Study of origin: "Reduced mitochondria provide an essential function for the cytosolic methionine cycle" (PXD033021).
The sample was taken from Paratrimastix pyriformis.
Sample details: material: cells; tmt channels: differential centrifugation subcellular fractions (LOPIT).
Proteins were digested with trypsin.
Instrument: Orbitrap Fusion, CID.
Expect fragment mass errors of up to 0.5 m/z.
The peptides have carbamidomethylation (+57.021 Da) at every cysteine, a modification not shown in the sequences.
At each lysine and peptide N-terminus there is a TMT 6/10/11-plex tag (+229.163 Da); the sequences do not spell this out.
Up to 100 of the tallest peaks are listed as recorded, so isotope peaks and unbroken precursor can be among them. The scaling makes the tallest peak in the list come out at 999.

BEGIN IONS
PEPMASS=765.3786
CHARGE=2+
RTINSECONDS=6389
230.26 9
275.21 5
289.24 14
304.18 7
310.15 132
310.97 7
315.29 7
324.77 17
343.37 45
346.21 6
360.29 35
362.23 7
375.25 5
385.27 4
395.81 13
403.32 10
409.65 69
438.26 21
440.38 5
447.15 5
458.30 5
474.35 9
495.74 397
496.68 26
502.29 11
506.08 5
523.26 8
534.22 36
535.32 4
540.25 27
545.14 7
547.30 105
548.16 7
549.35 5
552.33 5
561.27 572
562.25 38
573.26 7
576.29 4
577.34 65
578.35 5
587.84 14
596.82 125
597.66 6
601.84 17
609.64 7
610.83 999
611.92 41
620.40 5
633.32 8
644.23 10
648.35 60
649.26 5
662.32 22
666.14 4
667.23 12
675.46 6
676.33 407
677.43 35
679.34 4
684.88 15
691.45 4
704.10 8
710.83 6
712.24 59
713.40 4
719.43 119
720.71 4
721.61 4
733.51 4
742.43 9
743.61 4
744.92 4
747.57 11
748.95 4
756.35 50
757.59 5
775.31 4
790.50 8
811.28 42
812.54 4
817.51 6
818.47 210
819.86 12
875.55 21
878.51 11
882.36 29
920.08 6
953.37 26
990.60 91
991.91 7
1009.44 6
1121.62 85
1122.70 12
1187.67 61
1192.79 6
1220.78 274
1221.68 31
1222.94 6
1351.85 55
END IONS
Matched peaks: 310.15 [y2 +MC], 540.25 [y4 +MV], 712.24 [y6 +GD], 811.28 [y7 +V], 882.36 [y8 +A], 953.37 [y9 +A], 1187.67 [y11 +PH], 343.37 [b1 +L], 577.34 [b3 +PH], 648.35 [b4 +A], 719.43 [b5 +A], 818.47 [b6 +V], 875.55 [b7 +G], 438.26 [b7++], 990.60 [b8 +D], 495.74 [b8++], 1121.62 [b9 +M], 561.27 [b9++], 1220.78 [b10 +V], 610.83 [b10++], 1351.85 [b11 +M], 676.33 [b11++], 756.35 [precursor-H2O++], 578.35 [b3 isotope], 649.26 [b4 isotope], 713.40 [y6 isotope], 1122.70 [b9 isotope], 1221.68 [b10 isotope]
Peptide candidates:
#1 LPHAAVGDMVMC - 0.99
Calculated monoisotopic mass: 1528.7403 Da
Explained intensity: 80%
Bonds covered: 10 of 11
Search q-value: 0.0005
From protein: 60S ribosomal protein L23 (PAPYR_3987, A0ABQ8UN69)
Residues: 434-445
Taxon: Paratrimastix pyriformis
Peptide ends: one end was not made by the enzyme